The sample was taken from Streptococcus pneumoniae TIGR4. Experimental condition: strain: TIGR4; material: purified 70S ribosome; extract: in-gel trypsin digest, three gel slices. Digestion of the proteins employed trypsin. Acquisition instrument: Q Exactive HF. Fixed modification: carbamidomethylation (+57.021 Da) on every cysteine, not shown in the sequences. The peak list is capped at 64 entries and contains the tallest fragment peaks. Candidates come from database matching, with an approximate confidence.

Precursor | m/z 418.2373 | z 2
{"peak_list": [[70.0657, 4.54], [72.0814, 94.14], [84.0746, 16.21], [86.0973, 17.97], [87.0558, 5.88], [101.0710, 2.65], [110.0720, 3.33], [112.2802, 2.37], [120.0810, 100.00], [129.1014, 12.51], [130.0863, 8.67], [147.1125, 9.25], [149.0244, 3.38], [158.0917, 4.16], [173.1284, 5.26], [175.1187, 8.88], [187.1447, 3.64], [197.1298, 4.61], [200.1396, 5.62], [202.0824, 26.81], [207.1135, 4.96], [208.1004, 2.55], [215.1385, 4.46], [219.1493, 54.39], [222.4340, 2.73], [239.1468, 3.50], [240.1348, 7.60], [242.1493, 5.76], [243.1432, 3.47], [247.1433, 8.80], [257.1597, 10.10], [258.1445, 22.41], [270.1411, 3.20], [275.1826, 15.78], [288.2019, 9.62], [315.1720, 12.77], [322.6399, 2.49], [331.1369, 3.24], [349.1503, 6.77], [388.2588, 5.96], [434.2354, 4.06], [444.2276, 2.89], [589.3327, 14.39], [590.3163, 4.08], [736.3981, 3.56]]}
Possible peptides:
#1 VFSNIQK (highly likely, 85%)
Mods: none
Calculated mass: 834.4600 Da
Error: +0.1 ppm
Bond coverage: 4 of 6
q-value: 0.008
Protein: P-type Ca(2+) transporter (SP_1551, A0A0H2UQU8)
Location: 694-700
Precursor neutral mass: 834.460 Da
Residues whose order the peaks leave open: S3-N4, I5-Q6
Fragment ions: 72.0814: immonium V, 86.0973: immonium L/I, 87.0558: immonium N, 101.0710: immonium Q, 120.0810: immonium F, 129.1014: y1-H2O, 130.0863: y1-NH3, 147.1125: y1, 202.0824: SN internal, 219.1493: a2, 242.1493: IQ internal, 243.1432: y4-NH3 2+, 247.1433: b2, 257.1597: y2-H2O, 258.1445: y2-NH3, 331.1369: FSN-H2O internal, 349.1503: FSN internal, 388.2588: y3, 589.3327: y5, 736.3981: y6